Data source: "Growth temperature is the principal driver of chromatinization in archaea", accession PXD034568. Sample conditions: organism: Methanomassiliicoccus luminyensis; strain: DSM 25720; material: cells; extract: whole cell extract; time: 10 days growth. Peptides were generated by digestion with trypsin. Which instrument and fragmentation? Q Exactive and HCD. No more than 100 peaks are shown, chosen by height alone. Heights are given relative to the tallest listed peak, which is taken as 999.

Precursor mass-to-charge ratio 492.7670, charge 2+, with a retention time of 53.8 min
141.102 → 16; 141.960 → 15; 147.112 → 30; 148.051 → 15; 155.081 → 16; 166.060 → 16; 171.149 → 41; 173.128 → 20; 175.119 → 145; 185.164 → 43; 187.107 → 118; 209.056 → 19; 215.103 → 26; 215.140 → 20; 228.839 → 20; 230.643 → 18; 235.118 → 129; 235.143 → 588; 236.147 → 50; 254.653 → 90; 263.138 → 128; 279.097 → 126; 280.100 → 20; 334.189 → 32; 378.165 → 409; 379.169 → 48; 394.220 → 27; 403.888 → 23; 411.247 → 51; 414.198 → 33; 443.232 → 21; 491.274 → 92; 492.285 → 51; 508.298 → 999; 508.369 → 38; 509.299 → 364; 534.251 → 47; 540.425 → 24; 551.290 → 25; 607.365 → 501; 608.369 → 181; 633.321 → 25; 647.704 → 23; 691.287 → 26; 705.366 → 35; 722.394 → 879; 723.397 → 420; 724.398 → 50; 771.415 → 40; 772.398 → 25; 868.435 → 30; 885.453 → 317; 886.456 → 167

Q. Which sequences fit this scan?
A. VYDVPHVR - 99%

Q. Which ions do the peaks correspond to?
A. 508.298 y4, 722.394 y6, 235.143 a2, 607.365 y5, 723.397 y6 13C, 378.165 b3, 509.299 y4 13C, 885.453 y7, 608.369 y5 13C, 886.456 y7 13C, 175.119 y1, 235.118 int. PH, 263.138 b2, 279.097 int. YD, 187.107 int. DV-CO, 254.653 y4(2+), 411.247 y3, 724.398 y6 13C2, 236.147 a2 13C, 379.169 b3 13C, 705.366 y6-NH3, 334.189 int. VPH, 868.435 y7-NH3, 394.220 y3-NH3, 215.103 int. DV, 443.232 y7(2+), 280.100 int. YD 13C

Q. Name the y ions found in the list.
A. y1, y3, y4, y5, y6 and y7.